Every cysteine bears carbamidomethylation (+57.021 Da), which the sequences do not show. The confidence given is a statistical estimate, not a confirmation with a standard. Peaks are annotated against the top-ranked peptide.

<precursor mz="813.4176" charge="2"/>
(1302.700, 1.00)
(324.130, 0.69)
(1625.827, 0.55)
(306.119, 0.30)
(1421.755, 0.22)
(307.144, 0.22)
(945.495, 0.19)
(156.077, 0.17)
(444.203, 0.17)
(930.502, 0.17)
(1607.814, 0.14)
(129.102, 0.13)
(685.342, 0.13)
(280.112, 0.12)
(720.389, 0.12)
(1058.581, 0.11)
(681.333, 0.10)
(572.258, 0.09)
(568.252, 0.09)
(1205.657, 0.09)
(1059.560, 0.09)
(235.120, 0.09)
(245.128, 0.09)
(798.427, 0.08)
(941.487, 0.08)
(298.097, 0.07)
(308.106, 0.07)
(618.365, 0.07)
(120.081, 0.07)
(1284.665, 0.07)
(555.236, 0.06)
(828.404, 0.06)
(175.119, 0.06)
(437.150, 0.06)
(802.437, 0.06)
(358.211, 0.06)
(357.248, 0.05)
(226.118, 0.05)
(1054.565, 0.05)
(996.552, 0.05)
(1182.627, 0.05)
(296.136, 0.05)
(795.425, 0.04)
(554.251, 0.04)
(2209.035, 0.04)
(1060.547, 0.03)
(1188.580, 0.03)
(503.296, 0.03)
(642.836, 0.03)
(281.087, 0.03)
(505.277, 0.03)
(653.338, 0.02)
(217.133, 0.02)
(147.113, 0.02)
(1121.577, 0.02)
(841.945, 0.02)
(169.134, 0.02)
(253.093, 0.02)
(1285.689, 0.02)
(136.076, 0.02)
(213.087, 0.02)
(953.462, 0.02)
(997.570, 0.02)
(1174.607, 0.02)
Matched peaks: imm(F) 120.081, y1-H2O 129.102, y1 147.113, internal-PF-CO 217.133, internal-HP 235.120, internal-PF 245.128, internal-DH 253.093, a3 296.136, internal-HC 298.097, b3-H2O 306.119, y2 307.144, b3 324.130, internal-PFL 358.211, y3 444.203, internal-PFLF 505.277, y4-H2O 554.251, y4-NH3 555.236, b5 568.252, y4 572.258, internal-PFLFL 618.365, a6 653.338, b6 681.333, y5 685.342, y11 2+ 720.389, y6 798.427, b7 828.404, b8 941.487, y7 945.495, b9 1054.565, y8 1058.581, b10 1182.627, y9 1205.657, y10-NH3 1285.689, y10 1302.700, p 1625.827
Proposed peptide: ADHPFLFLIQHCK, probability 99%
Modified residues: only the fixed ones; Error: +1.4 ppm; Bonds covered: 11 of 12; Order not fixed by the main ion series: A1-D2

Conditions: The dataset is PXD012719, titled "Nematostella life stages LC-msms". Sample origin: Nematostella vectensis. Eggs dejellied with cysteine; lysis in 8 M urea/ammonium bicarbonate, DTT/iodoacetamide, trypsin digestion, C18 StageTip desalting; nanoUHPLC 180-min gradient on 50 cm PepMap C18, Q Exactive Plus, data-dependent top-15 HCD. The sample was digested using trypsin. These are deconvoluted peaks, so an ion of higher charge, the precursor included, can appear at its 1+ m/z.